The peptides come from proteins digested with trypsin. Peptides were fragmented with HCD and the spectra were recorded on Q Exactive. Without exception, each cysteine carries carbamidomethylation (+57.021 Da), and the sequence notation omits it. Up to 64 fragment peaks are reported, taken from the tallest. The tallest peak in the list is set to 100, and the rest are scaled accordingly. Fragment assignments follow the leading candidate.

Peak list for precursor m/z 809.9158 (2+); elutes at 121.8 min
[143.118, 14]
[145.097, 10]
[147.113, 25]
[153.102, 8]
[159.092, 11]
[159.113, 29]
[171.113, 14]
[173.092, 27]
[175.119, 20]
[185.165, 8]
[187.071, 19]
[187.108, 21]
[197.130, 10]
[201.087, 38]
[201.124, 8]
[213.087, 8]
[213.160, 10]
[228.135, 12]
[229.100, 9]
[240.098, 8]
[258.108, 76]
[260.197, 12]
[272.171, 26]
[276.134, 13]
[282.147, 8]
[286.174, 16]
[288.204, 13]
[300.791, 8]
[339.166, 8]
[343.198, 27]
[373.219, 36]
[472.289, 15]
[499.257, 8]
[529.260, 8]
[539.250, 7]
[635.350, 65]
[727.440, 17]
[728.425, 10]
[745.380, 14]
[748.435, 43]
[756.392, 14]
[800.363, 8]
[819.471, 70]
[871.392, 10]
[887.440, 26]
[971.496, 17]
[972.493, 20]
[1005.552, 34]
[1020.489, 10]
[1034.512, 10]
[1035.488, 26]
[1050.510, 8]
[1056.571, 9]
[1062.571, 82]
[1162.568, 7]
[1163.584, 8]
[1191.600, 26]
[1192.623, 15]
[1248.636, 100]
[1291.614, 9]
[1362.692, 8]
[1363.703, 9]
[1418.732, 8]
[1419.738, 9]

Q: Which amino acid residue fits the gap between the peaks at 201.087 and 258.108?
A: The peaks are 57.021 apart, matching glycine (G) with residue mass 57.021.

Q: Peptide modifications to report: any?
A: Nope.

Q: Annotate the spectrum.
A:
- y1 +R, 175.12
- y2 +P, 272.17
- y3 +T, 373.22
- y4 +V, 472.29
- y5 +Y, 635.35
- y6 +I, 748.44
- y7 +A, 819.47
- y8 +W, 1005.55
- y9 +G, 1062.57
- y11 +GE, 1248.64
- y13 +GL, 1418.73
- b2 +AE, 201.09
- b3 +G, 258.11
- b8, 800.36
- b9 +A, 871.39
- b3-H2O, 240.10
- b6-H2O, 539.25
- a2, 173.09
- internal GL-CO, 143.12
- internal GL, 171.11
- internal EG, 187.07
- internal VT, 201.12
- internal GLG, 228.14
- W immonium, 159.09
- y13 13C, 1419.74

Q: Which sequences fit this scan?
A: AEGLGEGWAIYVTPR - high

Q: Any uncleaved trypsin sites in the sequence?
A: It has none.

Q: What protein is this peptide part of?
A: Torsin-1A-interacting protein 1 (Tor1aip1, Q5PQX1), residues 8 to 22.

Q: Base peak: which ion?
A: The signal at m/z 1248.636 corresponds to y11, namely the last 11 residues (GEGWAIYVTPR), charge 1+.

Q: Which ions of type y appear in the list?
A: y1, y2, y3, y4, y5, y6, y7, y8, y9, y11 and y13.